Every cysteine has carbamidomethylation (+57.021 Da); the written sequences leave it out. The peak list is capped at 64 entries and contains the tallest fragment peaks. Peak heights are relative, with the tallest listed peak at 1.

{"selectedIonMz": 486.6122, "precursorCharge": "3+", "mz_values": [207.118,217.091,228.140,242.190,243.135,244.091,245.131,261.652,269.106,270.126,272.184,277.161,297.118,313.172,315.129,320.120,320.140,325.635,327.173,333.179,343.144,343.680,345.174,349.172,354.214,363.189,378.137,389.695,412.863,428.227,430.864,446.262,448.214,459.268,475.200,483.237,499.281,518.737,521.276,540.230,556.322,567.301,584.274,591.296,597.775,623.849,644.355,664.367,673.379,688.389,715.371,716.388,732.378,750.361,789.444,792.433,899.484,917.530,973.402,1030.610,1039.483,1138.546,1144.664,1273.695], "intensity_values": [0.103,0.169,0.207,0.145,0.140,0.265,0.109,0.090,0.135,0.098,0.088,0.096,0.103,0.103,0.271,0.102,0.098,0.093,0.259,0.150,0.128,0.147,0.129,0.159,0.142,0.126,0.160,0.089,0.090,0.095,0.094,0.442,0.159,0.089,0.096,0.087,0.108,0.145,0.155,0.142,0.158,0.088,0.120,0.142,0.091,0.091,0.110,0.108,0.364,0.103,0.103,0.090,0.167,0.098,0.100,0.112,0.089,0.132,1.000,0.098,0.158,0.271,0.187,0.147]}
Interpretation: LAENLKTLEPTTK
How sure: 90%
Mods: none | Chemical formula: C64H112N16O22 | Calculated monoisotopic mass: 1456.8137 Da | Cleavages seen: 7 of 12 | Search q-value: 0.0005 | Protein match: Serine hydroxymethyltransferase, mitochondrial (SHM1, P37292) | Residues: 438-450 | Protein's organism: Saccharomyces cerevisiae | Observed mass: 1456.815 Da | Stretches of unproven order: L1-A2, L8-E9, P10-K13
Annotated peaks:
446.262 y4+
459.268 y8++
664.367 y12-NH3++
688.389 y6+
789.444 y7+
917.530 y8+
1030.610 y9+
1144.664 y10+
1273.695 y11+

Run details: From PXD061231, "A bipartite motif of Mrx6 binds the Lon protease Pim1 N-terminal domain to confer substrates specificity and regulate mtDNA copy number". The sample was obtained from Saccharomyces cerevisiae. Proteins were proteolysed with trypsin. Run on impact II. Fragments with a clear isotope pattern were recalculated as singly charged ions.